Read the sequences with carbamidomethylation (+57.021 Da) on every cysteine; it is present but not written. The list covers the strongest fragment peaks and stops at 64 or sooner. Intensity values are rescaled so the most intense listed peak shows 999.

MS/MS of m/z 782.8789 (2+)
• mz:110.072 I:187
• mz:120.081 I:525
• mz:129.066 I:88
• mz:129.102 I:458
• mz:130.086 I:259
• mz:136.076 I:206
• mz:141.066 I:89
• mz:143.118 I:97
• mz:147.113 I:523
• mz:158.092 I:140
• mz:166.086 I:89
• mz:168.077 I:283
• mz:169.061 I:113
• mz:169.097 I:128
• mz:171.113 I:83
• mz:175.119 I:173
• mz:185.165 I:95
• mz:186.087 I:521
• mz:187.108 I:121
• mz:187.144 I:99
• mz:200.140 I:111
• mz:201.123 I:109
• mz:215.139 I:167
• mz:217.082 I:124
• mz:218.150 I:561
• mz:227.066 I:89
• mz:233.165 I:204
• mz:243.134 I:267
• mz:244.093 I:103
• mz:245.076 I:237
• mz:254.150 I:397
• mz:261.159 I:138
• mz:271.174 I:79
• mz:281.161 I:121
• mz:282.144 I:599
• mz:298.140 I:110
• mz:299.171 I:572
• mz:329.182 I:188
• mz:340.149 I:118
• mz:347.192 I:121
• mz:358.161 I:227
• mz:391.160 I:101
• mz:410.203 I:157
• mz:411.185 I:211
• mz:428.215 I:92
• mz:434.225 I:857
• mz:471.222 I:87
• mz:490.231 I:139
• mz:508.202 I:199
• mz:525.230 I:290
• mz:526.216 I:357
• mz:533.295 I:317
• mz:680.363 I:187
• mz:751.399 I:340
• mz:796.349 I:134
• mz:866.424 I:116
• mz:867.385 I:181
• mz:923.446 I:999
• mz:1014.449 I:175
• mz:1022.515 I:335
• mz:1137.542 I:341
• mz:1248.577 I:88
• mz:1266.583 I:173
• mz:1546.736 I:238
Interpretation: QGLEDVGDAFVSEAK
Probability correct: 99%
Lower-ranked matches: none found
Mods: none
Precursor error: +1.0 ppm
Intensity explained: 83%
Bonds covered: 13 of 14
From protein: E3 ubiquitin-protein ligase RMND5A isoform X1 (LOC126910724, A0A9R0DMU9)
Protein's organism: Spodoptera frugiperda
Order taken from the database: Q1-G2
What each peak is: {"y_1": 147.113, "y_2": 218.150, "y_3": 347.192, "y_4": 434.225, "y_5": 533.295, "y_6": 680.363, "y_7": 751.399, "y_8": 866.424, "y_9": 923.446, "y_10": 1022.515, "y_11": 1137.542, "y_12": 1266.583, "b_2": 186.087, "b_3": 299.171, "b_4": 428.215, "y_1-H2O": 129.102, "y_1-NH3": 130.086, "y_2-H2O": 200.140, "y_2-NH3": 201.123, "y_3-H2O": 329.182, "y_12-H2O": 1248.577, "b_2-H2O": 168.077, "b_2-NH3": 169.061, "b_3-H2O": 281.161, "b_3-NH3": 282.144, "b_4-H2O": 410.203, "b_4-NH3": 411.185, "b_5-H2O": 525.230, "b_5-NH3": 526.216, "b_8-H2O": 796.349, "b_9-H2O": 867.385, "b_10-H2O": 1014.449, "a_2": 158.092, "a_3": 271.174, "internal GL-CO": 143.118, "internal VS-H2O": 169.097, "internal GL": 171.113, "internal VS": 187.108, "internal LE-CO": 215.139, "internal SE": 217.082, "internal ED-H2O": 227.066, "internal LE": 243.134, "internal GDA": 244.093, "internal ED": 245.076, "internal LED-H2O": 340.149, "internal LED": 358.161, "internal GDAF": 391.160, "imm(F)": 120.081}

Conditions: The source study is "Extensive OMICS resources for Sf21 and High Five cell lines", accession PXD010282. Species in the dataset: Spodoptera frugiperda and Trichoplusia ni. Experimental condition: strain: Sf21; material: cells; extract: tryptic peptides, high pH reversed-phase prefractionated; method: MaxQuant Andromeda peak list, HCD FTMS. Proteins were digested with trypsin. Fragments with a clear isotope pattern were recalculated as singly charged ions.